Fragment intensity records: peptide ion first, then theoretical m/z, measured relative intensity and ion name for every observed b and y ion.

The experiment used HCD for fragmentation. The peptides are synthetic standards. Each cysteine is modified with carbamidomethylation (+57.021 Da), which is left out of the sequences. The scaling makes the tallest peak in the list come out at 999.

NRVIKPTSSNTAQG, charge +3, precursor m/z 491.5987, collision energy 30
204.098;430 [y2],271.151;159 [b2],
370.220;182 [b3],483.304;999 [b4],
549.307;655 [b10(2+)],599.831;790 [b11(2+)],
611.399;170 [b5],635.349;715 [b12(2+)]

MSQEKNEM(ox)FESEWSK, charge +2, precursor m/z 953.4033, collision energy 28
147.113;351 [y1],234.145;727 [y2],
420.224;952 [y3],476.181;583 [b4],
636.299;774 [y5],718.319;381 [b6],
765.341;516 [y6],780.338;282 [y12(2+)],
836.835;214 [b13(2+)],844.367;410 [y13(2+)],
847.361;456 [b7],887.883;409 [y14(2+)],
912.410;916 [y7],1059.445;356 [y8],
1270.508;454 [b10],1302.531;999 [y10],
1430.626;377 [y11],1486.583;243 [b12]

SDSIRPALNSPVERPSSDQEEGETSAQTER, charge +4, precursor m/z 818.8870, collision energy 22
175.119;88 [y1],203.066;57 [b2],
267.138;21 [y4(2+)],302.656;20 [y5(2+)],
304.162;117 [y2],346.172;37 [y6(2+)],
396.696;266 [y7(2+)],405.209;265 [y3],
420.732;22 [b8(2+)],461.217;33 [y8(2+)],
477.754;145 [b9(2+)],489.728;103 [y9(2+)],
521.270;327 [b10(2+)],533.268;403 [y4],
554.249;140 [y10(2+)],559.283;46 [b5],
569.796;65 [b11(2+)],604.305;618 [y5],
618.771;58 [y11(2+)],636.985;20 [b18(3+)],
679.671;60 [b19(3+)],682.800;20 [y12(2+)],
683.852;52 [b13(2+)],691.337;907 [y6],
722.686;293 [b20(3+)],727.373;40 [b7],
744.672;140 [y20(3+)],761.902;456 [b14(2+)],
765.700;276 [b21(3+)],773.683;36 [y21(3+)],
784.707;245 [b22(3+)],792.385;999 [y7],
811.697;11 [y22(3+)],827.721;274 [b23(3+)],
840.457;95 [b8],849.392;42 [y23(3+)],
853.945;72 [b16(2+)],861.404;323 [b24(3+)],
873.071;32 [y24(3+)],875.872;16 [y16(2+)],
890.414;18 [b25(3+)],897.461;70 [b17(2+)],
905.422;18 [y25(3+)],914.093;28 [b26(3+)],
921.427;193 [y8],953.922;12 [y17(2+)],
954.500;105 [b9],954.974;214 [b18(2+)],
956.780;37 [b27(3+)],957.455;61 [y26(3+)],
978.449;611 [y9],990.462;81 [b28(3+)],
1019.003;497 [b19(2+)],1024.161;43 [y28(3+)],
1041.532;227 [b10],1067.978;32 [y19(2+)],
1083.525;630 [b20(2+)],1107.491;210 [y10],
1116.504;203 [y20(2+)],1148.046;529 [b21(2+)],
1160.020;36 [y21(2+)],1176.557;235 [b22(2+)],
1217.042;13 [y22(2+)],1236.534;29 [y11],
1241.078;273 [b23(2+)],1291.602;41 [b24(2+)],
1364.592;15 [y12],1370.636;21 [b26(2+)]

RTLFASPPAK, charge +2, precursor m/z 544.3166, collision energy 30
147.113;231 [y1],218.150;19 [y2],
258.156;6 [b2],315.203;186 [y3],
338.692;72 [b6(2+)],371.240;28 [b3],
387.219;88 [b7(2+)],412.255;615 [y4],
435.745;40 [b8(2+)],499.287;79 [y5],
518.309;51 [b4],570.325;26 [y6],
589.346;162 [b5],676.378;999 [b6],
717.393;22 [y7],773.430;29 [b7],
830.477;16 [y8],931.525;32 [y9],
941.520;331 [b9]

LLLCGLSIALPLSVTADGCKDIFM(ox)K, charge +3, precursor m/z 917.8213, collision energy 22
227.175;543 [b2],340.259;268 [b3],
500.290;202 [b4],557.312;133 [b5],
670.396;312 [b6],757.428;163 [b7],
849.415;440 [y15(2+)],905.958;372 [y16(2+)],
941.476;999 [y17(2+)],998.018;441 [y18(2+)],
1041.534;786 [y19(2+)],1098.076;400 [y20(2+)],
1126.587;644 [y21(2+)],1206.602;519 [y22(2+)],
1263.144;251 [y23(2+)]

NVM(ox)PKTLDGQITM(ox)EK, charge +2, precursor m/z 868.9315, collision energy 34
147.113;447 [y1],214.119;999 [b2],
276.155;300 [y2],361.154;463 [b3],
423.191;236 [y3],524.238;490 [y4],
640.332;154 [y11(2+)],688.858;253 [y12(2+)],
762.376;181 [y13(2+)],822.403;333 [y7],
915.460;148 [b8],1050.514;227 [y9],
1100.541;152 [b10],1151.561;321 [y10],
1279.656;133 [y11],1376.709;420 [y12]

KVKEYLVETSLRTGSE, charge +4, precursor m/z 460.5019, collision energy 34
148.060;999 [y1],228.171;77 [b2],
235.092;168 [y2],324.689;16 [b5(2+)],
356.266;34 [b3],381.231;113 [b6(2+)],
393.162;16 [y4],430.766;116 [b7(2+)],
485.308;23 [b4],495.287;69 [b8(2+)],
545.811;35 [b9(2+)],549.263;199 [y5],
589.327;27 [b10(2+)],648.372;70 [b5],
662.347;187 [y6],749.379;74 [y7],
761.456;176 [b6],802.954;32 [b14(2+)],
850.427;23 [y8],860.524;56 [b7],
989.567;24 [b8]

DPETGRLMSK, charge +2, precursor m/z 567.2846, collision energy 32
147.113;63 [y1],213.087;79 [b2],
234.145;87 [y2],328.654;4 [b6(2+)],
342.130;54 [b3],365.185;21 [y3],
385.196;11 [b7(2+)],396.723;21 [y7(2+)],
443.177;14 [b4],461.245;47 [y8(2+)],
478.269;8 [y4],494.232;11 [b9(2+)],
500.199;4 [b5],509.771;999 [y9(2+)],
634.370;4 [y5],656.300;10 [b6],
691.392;102 [y6],769.384;21 [b7],
792.440;238 [y7],900.424;43 [b8],
921.482;140 [y8],987.456;26 [b9],
1018.535;6 [y9]

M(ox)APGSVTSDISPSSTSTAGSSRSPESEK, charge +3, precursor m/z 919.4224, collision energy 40
147.113;232 [y1],219.080;454 [b2],
276.155;108 [y2],363.187;299 [y3],
460.186;79 [b5],567.773;75 [y11(2+)],
589.283;330 [y5],676.315;110 [y6],
712.337;77 [y14(2+)],755.853;155 [y15(2+)],
799.369;112 [y16(2+)],832.416;113 [y7],
847.895;999 [y17(2+)],891.411;541 [y18(2+)],
919.448;468 [y8],947.953;178 [y19(2+)],
1005.467;92 [y20(2+)],1006.480;274 [y9],
1063.501;629 [y10],1099.506;90 [y22(2+)],
1134.539;509 [y11],1235.586;479 [y12],
1269.594;75 [y26(2+)],1322.618;485 [y13],
1423.666;331 [y14],1510.698;249 [y15],
1597.730;152 [y16],1694.783;693 [y17],
1781.815;239 [y18]

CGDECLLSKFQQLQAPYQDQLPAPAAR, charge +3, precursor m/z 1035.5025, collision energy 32
175.119;220 [y1],218.059;65 [b2],
246.156;57 [y2],291.672;30 [y6(2+)],
333.086;223 [b3],414.246;263 [y4],
462.129;141 [b4],485.283;38 [y5],
582.336;999 [y6],622.160;60 [b5],
663.844;239 [y12(2+)],669.794;32 [b11(2+)],
695.420;186 [y7],699.362;56 [y13(2+)],
733.824;60 [b12(2+)],735.244;74 [b6],
790.366;38 [b13(2+)],823.478;251 [y8],
848.328;141 [b7],889.914;41 [b15(2+)],
935.360;34 [b8],938.505;247 [y9],
1066.564;183 [y10],1210.523;72 [b10],
1229.627;76 [y11],1326.680;937 [y12],
1338.582;71 [b11],1397.717;267 [y13],
1525.776;70 [y14],1778.820;60 [b15]

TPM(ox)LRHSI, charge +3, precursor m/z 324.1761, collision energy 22
110.071;15 [imm H],132.102;35 [y1],
219.134;34 [y2],376.697;25 [b6(2+)],
386.710;68 [y6(2+)],420.213;22 [b7(2+)],
435.237;999 [y7(2+)],512.294;12 [y4],
625.378;55 [y5],772.413;29 [y6]